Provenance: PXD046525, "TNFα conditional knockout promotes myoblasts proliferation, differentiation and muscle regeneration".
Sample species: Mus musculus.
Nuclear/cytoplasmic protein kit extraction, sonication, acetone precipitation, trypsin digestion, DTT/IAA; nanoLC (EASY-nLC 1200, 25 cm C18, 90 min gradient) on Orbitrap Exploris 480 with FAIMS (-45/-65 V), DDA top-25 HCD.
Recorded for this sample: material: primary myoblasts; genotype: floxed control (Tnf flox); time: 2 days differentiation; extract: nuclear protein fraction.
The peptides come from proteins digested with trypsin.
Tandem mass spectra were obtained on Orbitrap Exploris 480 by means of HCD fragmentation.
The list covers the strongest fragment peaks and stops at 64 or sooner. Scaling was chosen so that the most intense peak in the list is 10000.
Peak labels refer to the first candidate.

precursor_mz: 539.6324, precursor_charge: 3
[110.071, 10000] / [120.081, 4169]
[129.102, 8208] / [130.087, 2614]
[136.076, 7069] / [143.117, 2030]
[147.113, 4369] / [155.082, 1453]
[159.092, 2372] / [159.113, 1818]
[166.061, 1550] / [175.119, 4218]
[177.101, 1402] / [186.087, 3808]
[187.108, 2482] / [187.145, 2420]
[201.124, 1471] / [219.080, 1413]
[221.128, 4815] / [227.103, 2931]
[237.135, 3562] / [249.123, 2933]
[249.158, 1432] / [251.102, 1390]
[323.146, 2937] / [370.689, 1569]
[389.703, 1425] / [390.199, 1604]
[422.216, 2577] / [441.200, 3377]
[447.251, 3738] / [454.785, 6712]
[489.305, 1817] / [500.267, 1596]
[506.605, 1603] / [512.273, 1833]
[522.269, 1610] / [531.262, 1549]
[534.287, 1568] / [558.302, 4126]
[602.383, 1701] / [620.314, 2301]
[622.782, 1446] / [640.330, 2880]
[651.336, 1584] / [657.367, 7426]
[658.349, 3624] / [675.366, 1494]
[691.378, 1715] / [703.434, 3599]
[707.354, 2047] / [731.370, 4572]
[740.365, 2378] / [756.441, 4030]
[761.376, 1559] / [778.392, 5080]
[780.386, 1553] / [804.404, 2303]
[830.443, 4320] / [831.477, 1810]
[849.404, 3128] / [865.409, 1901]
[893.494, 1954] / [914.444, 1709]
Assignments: y1 (147.113), y4 (489.305), y5 (602.383), y6 (703.434), y7 (831.477), b4 (500.267), b6 (658.349), b8 (914.444), y1-H2O (129.102), y1-NH3 (130.087), b6-H2O (640.330), b11-NH3^2 (620.314)
First choice: KELEGTQQTLQTIK [0.99]
Elemental formula: C69H121N19O25 | Calculated mass: 1615.8781 Da | Precursor error: -1.7 ppm | Intensity explained: 20% | Bonds covered: 7 of 13 | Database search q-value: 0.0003 | From protein: Golgin subfamily A member 3 (Golga3, P55937) | Protein positions: 1312-1325 | Measured neutral mass: 1615.875 Da | Order not fixed by the main ion series: K1-E4, G5-T6, Q11-I13